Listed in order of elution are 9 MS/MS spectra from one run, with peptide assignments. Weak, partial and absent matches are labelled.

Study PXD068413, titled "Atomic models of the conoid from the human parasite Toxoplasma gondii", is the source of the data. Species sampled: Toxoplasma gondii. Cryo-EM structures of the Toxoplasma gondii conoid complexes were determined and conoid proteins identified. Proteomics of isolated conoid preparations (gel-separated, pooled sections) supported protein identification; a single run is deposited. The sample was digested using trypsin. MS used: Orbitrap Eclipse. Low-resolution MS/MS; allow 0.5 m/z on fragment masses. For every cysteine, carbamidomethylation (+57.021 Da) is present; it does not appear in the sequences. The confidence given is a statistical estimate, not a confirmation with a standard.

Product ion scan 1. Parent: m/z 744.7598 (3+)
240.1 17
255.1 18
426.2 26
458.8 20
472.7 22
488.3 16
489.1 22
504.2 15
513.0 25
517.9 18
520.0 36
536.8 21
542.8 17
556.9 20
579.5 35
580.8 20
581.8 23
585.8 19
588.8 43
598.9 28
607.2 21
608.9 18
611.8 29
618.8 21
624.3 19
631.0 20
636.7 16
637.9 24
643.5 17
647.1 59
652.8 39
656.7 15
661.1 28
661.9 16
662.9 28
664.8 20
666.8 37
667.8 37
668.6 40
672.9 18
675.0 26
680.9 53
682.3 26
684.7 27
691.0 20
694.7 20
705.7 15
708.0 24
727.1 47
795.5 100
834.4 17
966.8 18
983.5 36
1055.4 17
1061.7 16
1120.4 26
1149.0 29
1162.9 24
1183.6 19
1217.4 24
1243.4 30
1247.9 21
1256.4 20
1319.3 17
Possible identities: no peptide assigned

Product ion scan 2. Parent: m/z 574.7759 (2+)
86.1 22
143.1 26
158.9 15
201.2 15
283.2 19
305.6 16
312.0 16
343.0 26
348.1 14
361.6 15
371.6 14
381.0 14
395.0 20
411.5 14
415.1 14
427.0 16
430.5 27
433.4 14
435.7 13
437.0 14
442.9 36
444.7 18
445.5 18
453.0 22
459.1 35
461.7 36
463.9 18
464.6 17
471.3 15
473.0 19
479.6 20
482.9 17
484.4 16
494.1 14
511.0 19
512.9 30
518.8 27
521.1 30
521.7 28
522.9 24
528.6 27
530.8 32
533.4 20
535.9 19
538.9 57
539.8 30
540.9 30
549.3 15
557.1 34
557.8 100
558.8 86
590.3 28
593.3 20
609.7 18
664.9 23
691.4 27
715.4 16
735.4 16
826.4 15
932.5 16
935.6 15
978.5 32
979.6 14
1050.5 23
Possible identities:
- VAGDDTPTSASK (doubtful)
Peak identities: 590.3 [y6], 691.4 [y7], 461.7 [y9 2+], 978.5 [y10], 343.0 [b4], 826.4 [b9-H2O], 143.1 [a2], 979.6 [y10 isotope]

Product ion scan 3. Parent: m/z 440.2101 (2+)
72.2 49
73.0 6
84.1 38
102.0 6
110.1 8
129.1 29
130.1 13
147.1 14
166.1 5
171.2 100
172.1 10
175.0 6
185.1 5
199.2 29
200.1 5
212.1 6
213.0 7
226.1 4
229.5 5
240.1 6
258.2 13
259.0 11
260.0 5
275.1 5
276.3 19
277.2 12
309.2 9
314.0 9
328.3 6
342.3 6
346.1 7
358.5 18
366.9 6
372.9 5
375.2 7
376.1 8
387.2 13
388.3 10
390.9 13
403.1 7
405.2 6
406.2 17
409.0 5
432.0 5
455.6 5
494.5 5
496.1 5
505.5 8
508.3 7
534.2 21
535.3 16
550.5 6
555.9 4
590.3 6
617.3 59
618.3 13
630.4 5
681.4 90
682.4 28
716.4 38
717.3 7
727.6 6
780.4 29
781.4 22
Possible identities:
- VVM[+15.9949]EEEK (confident)
Backbone bonds with an ion: 6 of 6; From protein: Microneme protein MIC2 (MIC2, S8F9G8)
Peak identities: 147.1 [y1], 276.3 [y2], 405.2 [y3], 534.2 [y4], 681.4 [y5], 780.4 [y6], 390.9 [y6 2+], 199.2 [b2], 129.1 [y1-H2O], 258.2 [y2-H2O], 387.2 [y3-H2O], 328.3 [b3-H2O], 171.2 [a2], 682.4 [y5 isotope]

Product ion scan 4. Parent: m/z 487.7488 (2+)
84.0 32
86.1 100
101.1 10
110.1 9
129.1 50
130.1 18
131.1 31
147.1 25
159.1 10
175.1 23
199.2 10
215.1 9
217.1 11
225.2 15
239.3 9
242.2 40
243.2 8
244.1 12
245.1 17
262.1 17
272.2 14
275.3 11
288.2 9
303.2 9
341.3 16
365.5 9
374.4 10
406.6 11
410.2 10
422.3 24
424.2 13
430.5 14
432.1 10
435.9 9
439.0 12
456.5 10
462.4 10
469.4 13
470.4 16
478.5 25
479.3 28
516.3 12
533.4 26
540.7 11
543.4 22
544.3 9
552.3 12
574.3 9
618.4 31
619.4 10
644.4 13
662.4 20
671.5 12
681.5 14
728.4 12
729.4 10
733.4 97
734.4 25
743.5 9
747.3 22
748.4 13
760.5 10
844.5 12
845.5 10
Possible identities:
- LQAEAAESR (fairly confident)
Backbone bonds with an ion: 6 of 8; From protein: Uncharacterized protein (TGME49_315280, S8EXC8)
Peak identities: 175.1 [y1], 262.1 [y2], 462.4 [y4], 533.4 [y5], 662.4 [y6], 733.4 [y7], 242.2 [b2], 245.1 [y2-NH3], 225.2 [b2-NH3], 734.4 [y7 isotope]

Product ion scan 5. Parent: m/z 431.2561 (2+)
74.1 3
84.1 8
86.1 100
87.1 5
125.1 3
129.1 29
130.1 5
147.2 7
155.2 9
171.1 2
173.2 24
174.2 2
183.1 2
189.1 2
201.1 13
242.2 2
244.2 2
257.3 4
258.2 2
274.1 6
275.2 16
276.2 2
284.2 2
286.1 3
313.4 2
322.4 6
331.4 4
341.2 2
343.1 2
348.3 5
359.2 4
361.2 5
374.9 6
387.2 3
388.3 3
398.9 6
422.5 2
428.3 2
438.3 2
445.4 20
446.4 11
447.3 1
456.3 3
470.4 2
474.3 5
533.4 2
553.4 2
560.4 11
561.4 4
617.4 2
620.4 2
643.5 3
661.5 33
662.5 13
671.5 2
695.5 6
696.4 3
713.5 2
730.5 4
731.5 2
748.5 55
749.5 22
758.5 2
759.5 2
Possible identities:
- LSTDGLKK (confident)
Backbone bonds with an ion: 7 of 7; From protein: Ribosomal protein (RPL10A, A0A125YJN7)
Peak identities: 147.2 [y1], 275.2 [y2], 445.4 [y4], 560.4 [y5], 661.5 [y6], 748.5 [y7], 201.1 [b2], 474.3 [b5], 129.1 [y1-H2O], 257.3 [y2-H2O], 643.5 [y6-H2O], 730.5 [y7-H2O], 183.1 [b2-H2O], 284.2 [b3-H2O], 456.3 [b5-H2O], 173.2 [a2], 274.1 [a3], 561.4 [y5 isotope], 662.5 [y6 isotope], 749.5 [y7 isotope]

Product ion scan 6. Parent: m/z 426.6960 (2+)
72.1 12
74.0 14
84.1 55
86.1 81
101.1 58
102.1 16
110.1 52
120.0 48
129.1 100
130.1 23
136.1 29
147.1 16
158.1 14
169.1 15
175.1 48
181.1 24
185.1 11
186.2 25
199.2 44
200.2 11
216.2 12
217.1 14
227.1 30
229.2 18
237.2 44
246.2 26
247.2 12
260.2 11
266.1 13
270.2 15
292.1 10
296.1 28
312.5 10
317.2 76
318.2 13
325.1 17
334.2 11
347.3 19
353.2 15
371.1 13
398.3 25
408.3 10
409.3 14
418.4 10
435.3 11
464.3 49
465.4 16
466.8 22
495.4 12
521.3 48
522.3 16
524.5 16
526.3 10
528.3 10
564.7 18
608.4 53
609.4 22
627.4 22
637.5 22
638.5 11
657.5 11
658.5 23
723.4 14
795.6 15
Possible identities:
- EDSGFAAR (confident)
Backbone bonds with an ion: 7 of 7; From protein: Holocytochrome c-type synthase (TGME49_293390, A0A125YRJ4)
Peak identities: 175.1 [y1], 246.2 [y2], 317.2 [y3], 464.3 [y4], 521.3 [y5], 608.4 [y6], 723.4 [y7], 158.1 [y1-NH3], 229.2 [y2-NH3], 227.1 [b2-H2O], 371.1 [b4-H2O], 217.1 [a2], 120.0 [F immonium], 465.4 [y4 isotope], 522.3 [y5 isotope], 609.4 [y6 isotope]

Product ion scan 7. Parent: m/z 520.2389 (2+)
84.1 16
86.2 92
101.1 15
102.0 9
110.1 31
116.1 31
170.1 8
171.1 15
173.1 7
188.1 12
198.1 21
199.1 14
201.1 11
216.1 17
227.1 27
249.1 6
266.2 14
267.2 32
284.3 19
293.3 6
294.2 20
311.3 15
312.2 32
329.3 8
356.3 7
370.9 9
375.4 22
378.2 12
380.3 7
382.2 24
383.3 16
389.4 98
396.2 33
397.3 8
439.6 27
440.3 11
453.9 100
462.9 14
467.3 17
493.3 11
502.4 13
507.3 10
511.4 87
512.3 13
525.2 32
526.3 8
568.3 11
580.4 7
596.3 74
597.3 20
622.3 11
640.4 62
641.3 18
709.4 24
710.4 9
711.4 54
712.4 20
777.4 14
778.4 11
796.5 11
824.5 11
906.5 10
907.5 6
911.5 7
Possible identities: none found

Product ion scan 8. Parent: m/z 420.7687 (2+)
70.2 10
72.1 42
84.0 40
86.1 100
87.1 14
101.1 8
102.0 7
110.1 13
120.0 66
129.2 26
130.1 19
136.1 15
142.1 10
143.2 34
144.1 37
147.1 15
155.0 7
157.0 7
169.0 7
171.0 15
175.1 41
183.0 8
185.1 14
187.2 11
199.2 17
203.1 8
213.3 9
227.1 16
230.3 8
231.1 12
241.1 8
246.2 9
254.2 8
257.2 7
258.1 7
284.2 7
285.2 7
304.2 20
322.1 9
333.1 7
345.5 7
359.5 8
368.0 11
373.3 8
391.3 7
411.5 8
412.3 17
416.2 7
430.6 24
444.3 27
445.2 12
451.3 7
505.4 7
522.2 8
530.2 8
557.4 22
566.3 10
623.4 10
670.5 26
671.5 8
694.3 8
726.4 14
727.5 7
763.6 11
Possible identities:
- AVLLAPTR (tentative)
- AVLIAPTR (doubtful)
These differ only by I and L, which have the same mass.
Peak identities (first sequence): 175.1 [y1], 373.3 [y3], 444.3 [y4], 557.4 [y5], 670.5 [y6], 171.0 [b2], 284.2 [b3], 451.3 [b5-NH3], 143.2 [a2], 70.2 [P immonium], 72.1 [V immonium], 86.1 [L/I immonium], 671.5 [y6 isotope]

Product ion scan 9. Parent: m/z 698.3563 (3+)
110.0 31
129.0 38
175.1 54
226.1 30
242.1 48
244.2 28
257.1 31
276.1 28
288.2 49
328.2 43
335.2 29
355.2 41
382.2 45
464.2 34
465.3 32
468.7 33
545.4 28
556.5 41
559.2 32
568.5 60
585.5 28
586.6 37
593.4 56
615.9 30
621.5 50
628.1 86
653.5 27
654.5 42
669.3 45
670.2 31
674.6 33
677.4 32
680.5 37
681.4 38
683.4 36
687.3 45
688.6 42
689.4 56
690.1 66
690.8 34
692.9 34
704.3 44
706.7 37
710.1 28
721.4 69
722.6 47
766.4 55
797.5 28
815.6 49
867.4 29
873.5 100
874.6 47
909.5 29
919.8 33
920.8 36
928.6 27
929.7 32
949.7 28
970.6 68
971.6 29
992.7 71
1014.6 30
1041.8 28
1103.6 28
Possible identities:
- TRGQTLSEVEGTLQETSTR (leaning)
Peak identities: 175.1 [y1], 276.1 [y2], 464.2 [y4], 593.4 [y5], 721.4 [y6], 992.7 [y9], 873.5 [b8], 687.3 [b13 2+], 815.6 [b15 2+], 1103.6 [y10-H2O], 710.1 [y13-H2O 2+], 909.5 [b17 2+ or y17-H2O 2+], 874.6 [b8 isotope]